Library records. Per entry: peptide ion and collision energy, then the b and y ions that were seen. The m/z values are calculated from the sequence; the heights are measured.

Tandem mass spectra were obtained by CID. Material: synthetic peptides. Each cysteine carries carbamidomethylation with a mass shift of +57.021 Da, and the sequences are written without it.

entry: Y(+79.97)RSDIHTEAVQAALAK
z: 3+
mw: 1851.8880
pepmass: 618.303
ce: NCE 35
ms2:
  200.573: 10  # b2++
  218.150: 40  # y2
  244.089: 50  # b3++
  301.602: 20  # b4++
  331.234: 60  # y3
  350.721: 30  # y7++
  358.144: 40  # b5++
  386.240: 10  # y8++
  400.138: 30  # b2
  402.271: 40  # y4
  426.674: 150  # b6++
  450.761: 10  # y9++
  473.308: 50  # y5
  477.197: 140  # b7++
  487.170: 70  # b3
  501.285: 20  # y10++
  541.719: 140  # b8++
  569.814: 150  # y11++
  577.237: 260  # b9++
  601.367: 220  # y6
  602.197: 1000  # b4
  626.356: 170  # y12++
  683.870: 40  # y13++
  690.801: 80  # b11++
  700.435: 110  # y7
  715.281: 140  # b5
  726.319: 130  # b12++
  727.386: 20  # y14++
  761.838: 180  # b13++
  771.472: 170  # y8
  805.436: 70  # y15++
  818.380: 110  # b14++
  852.340: 70  # b6
  853.898: 80  # b15++
  900.515: 170  # y9
  1001.563: 280  # y10
  1138.621: 20  # y11

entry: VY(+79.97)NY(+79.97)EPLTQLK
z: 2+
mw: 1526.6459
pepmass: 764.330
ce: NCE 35
ms2:
  260.197: 60  # y2
  343.105: 230  # b2
  388.255: 60  # y3
  457.148: 110  # b3
  489.303: 190  # y4
  536.260: 30  # y8++
  593.281: 40  # y9++
  602.387: 50  # y5
  699.440: 1000  # y6
  700.178: 830  # b4
  714.796: 280  # y10++
  828.483: 390  # y7
  829.221: 430  # b5
  926.273: 30  # b6
  1039.357: 150  # b7
  1071.512: 190  # y8
  1140.405: 40  # b8
  1185.555: 450  # y9
  1268.464: 40  # b9
  1381.548: 70  # b10

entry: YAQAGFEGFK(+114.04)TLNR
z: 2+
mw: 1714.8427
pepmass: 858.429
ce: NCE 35
ms2:
  289.162: 80  # y2
  363.166: 180  # b3
  402.246: 110  # y3
  434.203: 100  # b4
  475.264: 10  # y7++
  491.225: 40  # b5
  503.294: 470  # y4
  613.320: 10  # y9++
  638.293: 120  # b6
  641.831: 40  # y10++
  677.349: 130  # y11++
  714.351: 10  # b12++
  741.378: 270  # y12++
  745.432: 460  # y5
  767.336: 230  # b7
  776.897: 130  # y13++
  824.357: 50  # b8
  892.500: 200  # y6
  949.521: 1000  # y7
  971.426: 110  # b9
  1078.564: 680  # y8
  1213.564: 260  # b10
  1225.632: 330  # y9
  1282.654: 770  # y10
  1314.611: 80  # b11
  1353.691: 430  # y11
  1427.695: 120  # b12
  1481.750: 20  # y12
  1541.738: 80  # b13

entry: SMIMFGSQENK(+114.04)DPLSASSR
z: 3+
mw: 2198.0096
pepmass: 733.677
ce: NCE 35
ms2:
  219.080: 70  # b2
  262.151: 10  # y2
  332.164: 170  # b3
  349.183: 40  # y3
  359.198: 180  # y7++
  416.712: 40  # y8++
  420.220: 60  # y4
  463.204: 80  # b4
  507.252: 200  # y5
  537.781: 100  # y9++
  594.802: 90  # y10++
  610.273: 150  # b5
  620.336: 70  # y6
  659.323: 110  # y11++
  667.294: 80  # b6
  684.308: 190  # b11++
  717.389: 510  # y7
  723.353: 60  # y12++
  754.326: 20  # b7
  766.869: 170  # y13++
  790.348: 20  # b13++
  795.379: 720  # y14++
  832.416: 210  # y8
  846.890: 70  # b14++
  868.914: 860  # y15++
  882.385: 50  # b8
  890.406: 60  # b15++
  925.924: 80  # b16++
  934.434: 1000  # y16++
  990.976: 370  # y17++
  1011.427: 40  # b9
  1012.956: 50  # b18++
  1125.470: 20  # b10
  1367.608: 10  # b11
  1482.635: 50  # b12

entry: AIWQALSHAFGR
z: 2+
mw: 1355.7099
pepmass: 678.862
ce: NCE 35
ms2:
  232.140: 60  # y2
  371.208: 30  # b3
  379.209: 130  # y3
  429.733: 10  # y8++
  450.246: 150  # y4
  454.243: 30  # b8++
  493.762: 60  # y9++
  499.266: 60  # b4
  570.303: 160  # b5
  587.305: 1000  # y5
  591.806: 10  # b11++
  643.344: 60  # y11++
  674.337: 250  # y6
  770.420: 50  # b7
  787.421: 390  # y7
  858.458: 490  # y8
  907.478: 30  # b8
  978.516: 120  # b9
  986.517: 200  # y9
  1125.584: 70  # b10
  1172.596: 80  # y10
  1182.605: 30  # b11

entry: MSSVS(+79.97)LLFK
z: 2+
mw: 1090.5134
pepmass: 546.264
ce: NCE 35
ms2:
  219.080: 350  # b2
  260.678: 40  # y4++
  294.181: 470  # y2
  306.112: 30  # b3
  344.177: 70  # y5++
  405.180: 110  # b4
  407.265: 240  # y3
  437.228: 170  # y7++
  480.744: 110  # y8++
  520.349: 480  # y4
  572.179: 30  # b5
  685.263: 50  # b6
  687.348: 510  # y5
  786.416: 170  # y6
  798.347: 100  # b7
  873.448: 1000  # y7
  945.415: 110  # b8
  960.480: 540  # y8

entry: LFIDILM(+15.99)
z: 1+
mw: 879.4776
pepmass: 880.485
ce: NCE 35
ms2:
  261.160: 20  # b2
  279.137: 70  # y2
  374.244: 40  # b3
  392.221: 50  # y3
  489.271: 420  # b4
  507.248: 120  # y4
  602.355: 1000  # b5
  620.332: 160  # y5
  715.439: 990  # b6
  767.401: 20  # y6

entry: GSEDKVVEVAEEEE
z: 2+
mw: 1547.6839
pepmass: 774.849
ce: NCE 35
ms2:
  277.103: 50  # y2
  358.185: 10  # b7++
  389.130: 20  # b4
  406.146: 60  # y3
  472.240: 20  # b9++
  517.225: 60  # b5
  535.188: 140  # y4
  572.280: 80  # b11++
  606.225: 600  # y5
  616.294: 120  # b6
  636.801: 90  # b12++
  638.301: 30  # y11++
  701.323: 320  # b13++
  702.822: 20  # y12++
  705.294: 240  # y6
  715.362: 500  # b7
  746.339: 40  # y13++
  834.336: 410  # y7
  844.405: 300  # b8
  933.405: 100  # y8
  943.473: 1000  # b9
  1014.510: 430  # b10
  1032.473: 40  # y9
  1143.553: 220  # b11
  1160.568: 10  # y10
  1272.595: 150  # b12
  1275.595: 20  # y11
  1401.638: 20  # b13